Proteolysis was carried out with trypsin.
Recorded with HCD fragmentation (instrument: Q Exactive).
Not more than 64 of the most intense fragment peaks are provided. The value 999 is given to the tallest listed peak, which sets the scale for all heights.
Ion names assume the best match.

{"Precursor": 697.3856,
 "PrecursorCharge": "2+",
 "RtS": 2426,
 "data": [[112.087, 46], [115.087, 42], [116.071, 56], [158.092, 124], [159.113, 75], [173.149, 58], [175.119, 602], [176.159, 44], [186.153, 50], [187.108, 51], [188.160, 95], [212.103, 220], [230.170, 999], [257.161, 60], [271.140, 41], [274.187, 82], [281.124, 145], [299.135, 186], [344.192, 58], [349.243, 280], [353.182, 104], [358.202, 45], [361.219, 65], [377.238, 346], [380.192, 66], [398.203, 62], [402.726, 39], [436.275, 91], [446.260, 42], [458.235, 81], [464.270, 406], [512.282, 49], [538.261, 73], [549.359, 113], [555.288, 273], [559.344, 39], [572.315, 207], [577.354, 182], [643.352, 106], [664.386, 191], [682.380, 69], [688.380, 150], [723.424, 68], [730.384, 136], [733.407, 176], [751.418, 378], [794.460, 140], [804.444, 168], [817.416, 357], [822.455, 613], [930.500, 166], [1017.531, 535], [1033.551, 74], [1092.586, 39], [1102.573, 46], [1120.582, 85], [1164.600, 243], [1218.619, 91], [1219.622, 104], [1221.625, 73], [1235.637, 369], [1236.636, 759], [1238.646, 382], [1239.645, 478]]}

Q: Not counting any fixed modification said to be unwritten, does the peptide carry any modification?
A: Yes, this peptide carries a TMT 6/10/11-plex tag on the N-terminus.

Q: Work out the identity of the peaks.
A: 112.087: imm. R-NH3; 158.092: y1-NH3; 159.113: internal-SV-CO; 175.119: y1; 187.108: internal-SV; 212.103: internal-PN; 230.170: cleaved tag; 257.161: y2-NH3; 274.187: y2; 281.124: internal-PNS-H2O; 299.135: internal-PNS; 344.192: y3-NH3; 349.243: a1; 361.219: y3; 377.238: b1; 398.203: internal-PNSV; 436.275: a2; 446.260: b2-H2O; 458.235: y4-NH3; 464.270: b2; 549.359: a3; 555.288: y5-NH3; 559.344: b3-H2O; 572.315: y5; 577.354: b3; 643.352: y6; 664.386: b4; 688.380: parent-H2O 2+; 723.424: a5; 730.384: y7; 733.407: b5-H2O; 751.418: b5; 794.460: a6; 804.444: b6-H2O; 817.416: y8; 822.455: b6; 930.500: y9; 1017.531: y10; 1033.551: b8; 1092.586: a9; 1102.573: b9-H2O; 1120.582: b9

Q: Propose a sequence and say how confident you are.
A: [+229.1629]-FSISSAPNSVR, 99%

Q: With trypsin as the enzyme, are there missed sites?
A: Missed sites: 0.

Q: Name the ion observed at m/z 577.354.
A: The ion b3 accounts for m/z 577.354: the first 3 residues (FSI), charge 1+.